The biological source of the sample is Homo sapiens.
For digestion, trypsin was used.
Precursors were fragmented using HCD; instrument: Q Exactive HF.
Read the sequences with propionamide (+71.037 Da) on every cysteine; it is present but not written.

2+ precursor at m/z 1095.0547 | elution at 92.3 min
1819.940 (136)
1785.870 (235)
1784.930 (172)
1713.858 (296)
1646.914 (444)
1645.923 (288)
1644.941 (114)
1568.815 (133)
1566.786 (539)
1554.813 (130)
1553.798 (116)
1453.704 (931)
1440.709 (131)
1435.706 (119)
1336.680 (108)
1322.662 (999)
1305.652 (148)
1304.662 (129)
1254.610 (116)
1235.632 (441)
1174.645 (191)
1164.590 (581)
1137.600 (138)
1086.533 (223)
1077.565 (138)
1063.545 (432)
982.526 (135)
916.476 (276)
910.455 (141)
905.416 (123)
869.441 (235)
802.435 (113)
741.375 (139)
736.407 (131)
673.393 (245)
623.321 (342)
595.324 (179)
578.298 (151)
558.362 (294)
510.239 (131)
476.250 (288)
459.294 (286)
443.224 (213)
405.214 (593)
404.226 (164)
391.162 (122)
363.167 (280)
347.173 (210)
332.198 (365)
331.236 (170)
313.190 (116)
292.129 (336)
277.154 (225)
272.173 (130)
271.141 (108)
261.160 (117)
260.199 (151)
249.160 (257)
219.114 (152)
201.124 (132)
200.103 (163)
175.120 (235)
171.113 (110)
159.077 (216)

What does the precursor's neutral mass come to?
Take the m/z, subtract 1.00728, multiply what remains by 2, and you get 2188.095 Da.

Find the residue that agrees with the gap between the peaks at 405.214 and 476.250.
It works out to 71.036, which fits alanine (A) (residue mass 71.037).

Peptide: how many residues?
Length: 19 residues.

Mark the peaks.
260.199 (y2 +LK), 331.236 (y3 +A), 459.294 (y4 +Q), 558.362 (y5 +V), 673.393 (y6 +D), 802.435 (y7 +E), 916.476 (y8 +N), 1063.545 (y9 +F), 1164.590 (y10 +T), 1235.632 (y11 +A), 1322.662 (y12 +S), 1453.704 (y13 +M), 1566.786 (y14 +L), 1713.858 (y15 +F), 277.154 (b2 +IY), 405.214 (b3 +Q), 476.250 (b4 +A), 623.321 (b5 +F), 736.407 (b6 +L), 1304.662 (y12-H2O), 1435.706 (y13-H2O), 249.160 (a2), 595.324 (a5), 1086.533 (precursor-NH3 2+), 159.077 (int(SA)), 200.103 (int(QA)), 219.114 (int(AF)), 261.160 (int(FL)), 292.129 (int(YQ)), 313.190 (int(QAL)), 332.198 (int(AFL)), 347.173 (int(QAF)), 363.167 (int(YQA)), 391.162 (int(FNE)), 510.239 (int(YQAF))

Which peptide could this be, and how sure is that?
IYQAFLMSATFNEDVQALK
Confidence in the match: high
Competing matches: none

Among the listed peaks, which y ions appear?
y2, y3, y4, y5, y6, y7, y8, y9, y10, y11, y12, y13, y14 and y15.

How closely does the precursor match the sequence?
Expected m/z 1095.0510; deviation +3.4 ppm.

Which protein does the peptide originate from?
Probable ATP-dependent RNA helicase DDX56 (DDX56, Q9NY93), residues 190 to 208.

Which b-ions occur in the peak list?
b2, b3, b4, b5 and b6.